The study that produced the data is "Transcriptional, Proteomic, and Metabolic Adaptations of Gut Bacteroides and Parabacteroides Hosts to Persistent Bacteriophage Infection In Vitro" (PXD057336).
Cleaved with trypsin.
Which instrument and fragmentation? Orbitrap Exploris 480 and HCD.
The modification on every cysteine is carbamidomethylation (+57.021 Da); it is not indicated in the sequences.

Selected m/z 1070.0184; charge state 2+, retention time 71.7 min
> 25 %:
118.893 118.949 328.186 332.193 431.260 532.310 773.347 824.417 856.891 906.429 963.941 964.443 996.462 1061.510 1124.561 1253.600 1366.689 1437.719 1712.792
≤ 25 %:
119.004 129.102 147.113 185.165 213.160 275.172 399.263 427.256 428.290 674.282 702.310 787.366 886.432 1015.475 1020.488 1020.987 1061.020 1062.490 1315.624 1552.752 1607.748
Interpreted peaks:
  129.102 y1-H2O
  147.113 y1
  185.165 a2
  213.160 b2
  275.172 y2
  328.186 b3
  332.193 y3
  399.263 a4
  427.256 b4
  431.260 y4
  532.310 y5
  702.310 b6
  773.347 b7
  824.417 y7
  856.891 y15²⁺
  886.432 b8
  906.429 y16²⁺
  963.941 y17²⁺
  964.443 y17²⁺+i
  996.462 y9
  1015.475 b9
  1020.488 y18²⁺
  1020.987 y18²⁺+i
  1061.020 precursor-H2O²⁺
  1061.510 precursor-NH3²⁺
  1124.561 y10
  1253.600 y11
  1315.624 b12
  1366.689 y12
  1437.719 y13
  1552.752 y14
  1712.792 y15
Candidate peptides:
* VLDVCDALEKGDYETVGQK, 99%
Modified residues: only the fixed ones
Molecular formula: C91H147N23O34S
Mass error: +1.0 ppm
Bonds covered: 16 of 18
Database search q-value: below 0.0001
Precursor neutral mass: 2138.022 Da
Order not shown by the fragments: G11-D12, Y13-E14